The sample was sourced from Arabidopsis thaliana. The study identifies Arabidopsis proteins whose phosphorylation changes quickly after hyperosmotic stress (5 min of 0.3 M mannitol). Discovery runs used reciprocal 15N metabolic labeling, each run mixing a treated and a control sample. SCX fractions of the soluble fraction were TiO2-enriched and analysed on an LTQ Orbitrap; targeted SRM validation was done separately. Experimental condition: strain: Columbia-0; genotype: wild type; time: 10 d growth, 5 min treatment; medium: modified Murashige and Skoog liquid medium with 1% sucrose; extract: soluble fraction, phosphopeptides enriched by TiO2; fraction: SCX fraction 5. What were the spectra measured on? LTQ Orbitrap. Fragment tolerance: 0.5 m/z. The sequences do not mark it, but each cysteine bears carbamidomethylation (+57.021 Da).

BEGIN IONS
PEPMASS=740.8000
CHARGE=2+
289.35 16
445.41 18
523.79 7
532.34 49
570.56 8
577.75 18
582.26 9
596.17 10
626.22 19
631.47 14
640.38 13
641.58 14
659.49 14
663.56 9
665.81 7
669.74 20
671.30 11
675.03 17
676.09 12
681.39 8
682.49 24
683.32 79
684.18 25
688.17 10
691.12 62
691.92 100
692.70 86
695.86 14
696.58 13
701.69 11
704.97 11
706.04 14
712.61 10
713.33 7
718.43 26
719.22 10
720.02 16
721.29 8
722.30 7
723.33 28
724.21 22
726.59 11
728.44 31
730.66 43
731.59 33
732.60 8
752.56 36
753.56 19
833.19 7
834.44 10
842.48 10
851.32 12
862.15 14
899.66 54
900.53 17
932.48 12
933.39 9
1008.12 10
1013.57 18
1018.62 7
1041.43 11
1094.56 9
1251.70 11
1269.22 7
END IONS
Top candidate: DNS[Phospho]ANFGYSGVNR
ID confidence: 99%
Competing matches: none in contention
Mass error: +5.0 ppm | Share of listed intensity explained: 37% | Protein match: Protein transport protein SEC23 B (SEC23B, Q8H0S3) | Position in protein: 236-248 | Neutral mass: 1479.585 Da | Residues whose order the peaks leave open: S3-A4, G7-Y8, G10-V11, N12-R13
Peak annotations: {"289.35": "y2", "445.41": "y4", "532.34": "y5", "582.26": "b5", "631.47": "b6-H3PO4", "683.32": "y12^2+", "691.92": "precursor-H3PO4^2+", "752.56": "y7", "753.56": "y7 M+1", "899.66": "y8", "900.53": "y8 M+1", "932.48": "b8-NH3", "933.39": "b8-NH3 M+1", "1013.57": "y9", "1018.62": "b9-H2O", "1094.56": "b11-H3PO4", "1251.70": "y11"}